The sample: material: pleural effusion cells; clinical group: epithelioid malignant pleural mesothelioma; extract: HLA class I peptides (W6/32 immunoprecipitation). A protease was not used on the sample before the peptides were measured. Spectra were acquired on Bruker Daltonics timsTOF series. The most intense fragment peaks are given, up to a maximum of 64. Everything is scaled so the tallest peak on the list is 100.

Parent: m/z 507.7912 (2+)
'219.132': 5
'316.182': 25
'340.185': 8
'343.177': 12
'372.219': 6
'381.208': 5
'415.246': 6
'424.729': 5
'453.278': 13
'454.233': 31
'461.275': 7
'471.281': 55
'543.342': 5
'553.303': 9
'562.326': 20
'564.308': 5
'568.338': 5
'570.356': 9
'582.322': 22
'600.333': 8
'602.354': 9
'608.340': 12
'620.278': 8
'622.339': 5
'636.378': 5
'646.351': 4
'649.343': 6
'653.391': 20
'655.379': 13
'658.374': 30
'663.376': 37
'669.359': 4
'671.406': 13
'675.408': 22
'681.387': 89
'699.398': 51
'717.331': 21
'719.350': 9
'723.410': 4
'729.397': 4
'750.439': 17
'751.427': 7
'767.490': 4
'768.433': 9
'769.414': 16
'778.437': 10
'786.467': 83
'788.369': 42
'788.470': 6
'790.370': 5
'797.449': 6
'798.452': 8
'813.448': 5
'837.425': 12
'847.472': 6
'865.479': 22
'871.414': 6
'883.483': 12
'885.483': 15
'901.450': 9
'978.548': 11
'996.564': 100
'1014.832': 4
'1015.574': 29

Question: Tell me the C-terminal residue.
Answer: That is leucine or isoleucine (L/I).

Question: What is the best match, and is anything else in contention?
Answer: EVKDKVPSL
Confidence in the match: 0.99
Next best: none found

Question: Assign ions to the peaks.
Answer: y2 +SL 219.132, y3 +P 316.182, y4 +V 415.246, y5 +K 543.342, y6 +D 658.374, y7 +K 786.467, b5 600.333, b6 +V 699.398, b8 +PS 883.483, b3-NH3 340.185, b4-H2O 454.233, b5-H2O 582.322, b6-H2O 681.387, b7-H2O 778.437, b8-H2O 865.479, a6 671.406, internal-KDK 372.219